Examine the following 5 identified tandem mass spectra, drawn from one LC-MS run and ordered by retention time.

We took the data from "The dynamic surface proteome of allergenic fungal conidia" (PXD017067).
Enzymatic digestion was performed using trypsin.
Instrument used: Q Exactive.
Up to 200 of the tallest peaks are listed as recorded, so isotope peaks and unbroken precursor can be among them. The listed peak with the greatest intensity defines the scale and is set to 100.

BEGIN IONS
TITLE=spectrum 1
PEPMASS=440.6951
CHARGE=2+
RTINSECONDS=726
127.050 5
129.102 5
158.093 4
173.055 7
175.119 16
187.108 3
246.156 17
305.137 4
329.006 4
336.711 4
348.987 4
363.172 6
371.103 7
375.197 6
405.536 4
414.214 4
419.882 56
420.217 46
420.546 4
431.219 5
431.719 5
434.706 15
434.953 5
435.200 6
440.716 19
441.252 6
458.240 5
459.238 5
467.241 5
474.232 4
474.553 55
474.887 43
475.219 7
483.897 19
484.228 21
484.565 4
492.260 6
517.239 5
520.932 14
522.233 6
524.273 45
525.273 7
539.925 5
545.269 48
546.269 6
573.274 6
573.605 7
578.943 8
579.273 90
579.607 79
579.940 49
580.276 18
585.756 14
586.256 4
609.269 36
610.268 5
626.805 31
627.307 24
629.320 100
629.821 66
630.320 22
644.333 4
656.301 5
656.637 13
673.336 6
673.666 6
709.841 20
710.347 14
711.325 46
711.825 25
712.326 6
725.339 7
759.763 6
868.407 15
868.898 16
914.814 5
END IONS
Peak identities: 175.119 (y1+ +R); 246.156 (y2+ +A); 375.197 (y3+ +E); 522.233 (y4+ +M[Oxidation]); 609.269 (y5+ +S); 305.137 (y5++); 173.055 (b2+ +GD); 158.093 (y1-NH3+); 545.269 (y5-CH4SO+); 644.333 (y6-CH4SO+); 546.269 (y5-CH4SO+ isotope); 610.268 (y5+ isotope)
Putative peptide: GDVSM[Oxidation]EAR 90%
Explained intensity: 12%; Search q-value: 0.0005

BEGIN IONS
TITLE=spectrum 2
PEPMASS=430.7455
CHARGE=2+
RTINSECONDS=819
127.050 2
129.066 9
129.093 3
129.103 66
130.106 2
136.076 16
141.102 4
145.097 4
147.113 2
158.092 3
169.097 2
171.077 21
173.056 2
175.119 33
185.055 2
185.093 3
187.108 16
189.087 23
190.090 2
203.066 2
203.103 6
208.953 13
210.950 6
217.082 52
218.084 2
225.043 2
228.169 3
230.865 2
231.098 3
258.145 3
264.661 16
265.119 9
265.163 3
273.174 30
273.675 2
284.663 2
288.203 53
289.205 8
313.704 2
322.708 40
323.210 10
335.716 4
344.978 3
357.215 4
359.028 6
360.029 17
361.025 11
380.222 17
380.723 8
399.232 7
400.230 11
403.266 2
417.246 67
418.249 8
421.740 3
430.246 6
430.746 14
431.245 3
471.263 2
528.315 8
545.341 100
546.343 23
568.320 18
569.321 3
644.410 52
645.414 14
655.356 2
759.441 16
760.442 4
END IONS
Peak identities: 175.119 (y1+ +R); 288.203 (y2+ +L); 417.246 (y3+ +E); 545.341 (y4+ +K); 273.174 (y4++); 644.410 (y5+ +V); 322.708 (y5++); 759.441 (y6+ +D); 380.222 (y6++); 217.082 (b2+ +TD); 158.092 (y1-NH3+); 399.232 (y3-H2O+); 528.315 (y4-NH3+); 264.661 (y4-NH3++); 313.704 (y5-H2O++); 189.087 (a2+); 421.740 (parent-H2O++); 430.746 (parent++); 228.169 (int. VK); 258.145 (int. KE); 357.215 (int. VKE); 190.090 (a2+ isotope); 218.084 (b2+ isotope); 265.163 (y4-NH3++ isotope); 273.675 (y4++ isotope); 289.205 (y2+ isotope); 323.210 (y5++ isotope); 380.723 (y6++ isotope); 418.249 (y3+ isotope); 431.245 (parent++ isotope); 546.343 (y4+ isotope); 645.414 (y5+ isotope); 760.442 (y6+ isotope)
Putative peptide: TDVKELR 99%
Explained intensity: 69%; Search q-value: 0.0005

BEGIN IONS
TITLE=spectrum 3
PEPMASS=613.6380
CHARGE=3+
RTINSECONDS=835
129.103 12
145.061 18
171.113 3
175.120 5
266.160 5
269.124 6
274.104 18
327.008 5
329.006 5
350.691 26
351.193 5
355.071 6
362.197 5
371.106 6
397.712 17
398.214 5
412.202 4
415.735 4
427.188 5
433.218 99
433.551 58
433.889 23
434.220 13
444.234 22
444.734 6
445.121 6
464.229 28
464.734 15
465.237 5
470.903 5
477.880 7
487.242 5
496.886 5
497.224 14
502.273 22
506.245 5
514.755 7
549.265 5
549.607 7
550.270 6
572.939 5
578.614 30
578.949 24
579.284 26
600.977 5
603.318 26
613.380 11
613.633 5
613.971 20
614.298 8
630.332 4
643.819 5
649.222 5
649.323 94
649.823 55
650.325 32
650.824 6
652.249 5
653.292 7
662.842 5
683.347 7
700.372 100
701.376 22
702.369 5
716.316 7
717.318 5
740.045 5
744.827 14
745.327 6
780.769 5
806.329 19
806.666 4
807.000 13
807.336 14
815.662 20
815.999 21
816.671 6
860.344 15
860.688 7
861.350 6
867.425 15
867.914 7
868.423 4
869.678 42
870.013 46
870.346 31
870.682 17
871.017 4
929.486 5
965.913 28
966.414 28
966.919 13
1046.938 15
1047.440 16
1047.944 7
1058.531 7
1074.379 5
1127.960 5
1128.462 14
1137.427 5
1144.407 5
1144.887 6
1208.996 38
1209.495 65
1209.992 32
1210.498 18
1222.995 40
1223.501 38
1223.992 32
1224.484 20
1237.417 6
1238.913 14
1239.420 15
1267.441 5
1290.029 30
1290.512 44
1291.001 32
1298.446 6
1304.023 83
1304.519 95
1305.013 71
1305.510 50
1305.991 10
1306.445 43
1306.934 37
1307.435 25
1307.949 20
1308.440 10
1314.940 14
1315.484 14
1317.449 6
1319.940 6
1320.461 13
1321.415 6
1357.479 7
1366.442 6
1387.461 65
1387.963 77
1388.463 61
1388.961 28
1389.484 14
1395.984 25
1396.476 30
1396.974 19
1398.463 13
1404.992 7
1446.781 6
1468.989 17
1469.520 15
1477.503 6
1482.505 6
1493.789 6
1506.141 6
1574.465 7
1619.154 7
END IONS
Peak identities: 175.120 (y1+ +R); 502.273 (y5+); 603.318 (y6+ +T); 700.372 (y7+ +P); 350.691 (y7++); 929.486 (y9+ +TQ); 1058.531 (y10+ +E); 145.061 (b2+ +SG); 274.104 (b3+ +E); 653.292 (b6+ +ELH); 506.245 (b9++ +KET); 683.347 (y7-NH3+); 867.425 (y16-H2O++); 867.914 (y16-NH3++); 351.193 (y7++ isotope); 701.376 (y7+ isotope); 868.423 (y16-NH3++ isotope)
Putative peptide: SGEELHKETQPTGNVGR 99%
Explained intensity: 10%; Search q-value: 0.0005

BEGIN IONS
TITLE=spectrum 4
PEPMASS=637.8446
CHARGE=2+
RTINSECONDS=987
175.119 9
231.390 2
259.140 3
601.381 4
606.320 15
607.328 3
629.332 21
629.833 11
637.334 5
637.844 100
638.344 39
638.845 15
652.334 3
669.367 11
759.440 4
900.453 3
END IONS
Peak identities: 175.119 (y1+ +R); 606.320 (y6+); 669.367 (b6+); 900.453 (b9+ +GSS); 259.140 (y2-NH3+); 652.334 (b6-NH3+); 629.332 (parent-NH3++); 637.844 (parent++); 607.328 (y6+ isotope); 629.833 (parent-NH3++ isotope); 638.344 (parent++ isotope); 638.845 (parent++ 2nd isotope)
Putative peptide: RVNLADGSSVTR 85%
Explained intensity: 94%; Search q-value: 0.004

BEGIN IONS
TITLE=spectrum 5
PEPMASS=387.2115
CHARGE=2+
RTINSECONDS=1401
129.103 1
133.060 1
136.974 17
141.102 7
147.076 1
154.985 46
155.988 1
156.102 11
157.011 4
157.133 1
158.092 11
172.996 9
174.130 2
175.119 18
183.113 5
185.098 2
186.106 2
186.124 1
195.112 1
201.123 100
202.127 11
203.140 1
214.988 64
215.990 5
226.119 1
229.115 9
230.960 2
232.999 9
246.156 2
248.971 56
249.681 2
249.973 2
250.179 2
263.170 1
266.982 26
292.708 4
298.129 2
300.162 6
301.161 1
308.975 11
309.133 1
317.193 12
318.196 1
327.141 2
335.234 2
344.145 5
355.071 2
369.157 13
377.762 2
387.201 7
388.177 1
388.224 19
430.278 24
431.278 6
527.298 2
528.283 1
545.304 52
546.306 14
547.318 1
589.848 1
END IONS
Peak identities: 175.119 (y1+ +R); 246.156 (y2+ +A); 317.193 (y3+ +A); 430.278 (y4+ +L); 545.304 (y5+ +D); 344.145 (b3+ +DID); 158.092 (y1-NH3+); 527.298 (y5-H2O+); 528.283 (y5-NH3+); 201.123 (a2+); 202.127 (a2+ isotope); 318.196 (y3+ isotope); 431.278 (y4+ isotope); 546.306 (y5+ isotope)
Putative peptide: DIDLAAR 98%
Explained intensity: 41%; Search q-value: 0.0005